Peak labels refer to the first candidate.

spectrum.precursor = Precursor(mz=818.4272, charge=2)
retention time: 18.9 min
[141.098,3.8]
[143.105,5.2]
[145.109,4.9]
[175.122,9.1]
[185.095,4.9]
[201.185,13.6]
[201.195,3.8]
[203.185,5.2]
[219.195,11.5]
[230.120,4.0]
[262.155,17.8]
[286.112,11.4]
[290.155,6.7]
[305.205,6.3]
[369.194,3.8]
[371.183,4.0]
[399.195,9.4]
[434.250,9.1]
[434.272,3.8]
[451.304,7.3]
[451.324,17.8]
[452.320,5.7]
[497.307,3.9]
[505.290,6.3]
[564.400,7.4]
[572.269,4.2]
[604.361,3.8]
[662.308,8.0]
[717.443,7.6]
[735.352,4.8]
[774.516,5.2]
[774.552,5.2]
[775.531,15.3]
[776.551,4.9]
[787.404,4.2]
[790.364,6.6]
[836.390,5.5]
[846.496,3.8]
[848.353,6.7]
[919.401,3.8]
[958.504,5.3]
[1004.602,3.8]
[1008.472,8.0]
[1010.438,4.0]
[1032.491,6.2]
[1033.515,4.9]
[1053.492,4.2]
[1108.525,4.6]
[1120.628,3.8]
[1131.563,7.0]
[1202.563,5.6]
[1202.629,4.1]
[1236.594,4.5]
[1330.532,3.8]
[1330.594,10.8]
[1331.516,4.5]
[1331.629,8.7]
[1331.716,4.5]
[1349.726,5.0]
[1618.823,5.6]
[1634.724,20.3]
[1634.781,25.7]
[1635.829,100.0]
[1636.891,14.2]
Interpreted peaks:
m/z 175.122: y1
m/z 790.364: y7
m/z 919.401: y8
m/z 1032.491: y9
m/z 1131.563: y10
m/z 434.250: b1
m/z 505.290: b2
m/z 604.361: b3
m/z 717.443: b4
m/z 846.496: b5
Matches:
1. [iTRAQ8plex]-EAVLELNASDDR: 0.90
Error: -1.2 ppm
Cleavages seen: 6 of 11
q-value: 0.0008

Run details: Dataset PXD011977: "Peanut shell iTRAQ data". Sample origin: Arachis hypogaea. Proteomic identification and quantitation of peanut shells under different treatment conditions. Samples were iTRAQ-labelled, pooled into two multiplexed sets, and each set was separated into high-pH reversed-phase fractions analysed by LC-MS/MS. The sample: run type: fraction series; material: shell; extract: high-pH reversed-phase peptide fraction; itraq channels: mixed treatment conditions. Digestion: trypsin. The experiment used TripleTOF 5600 as its mass spectrometer.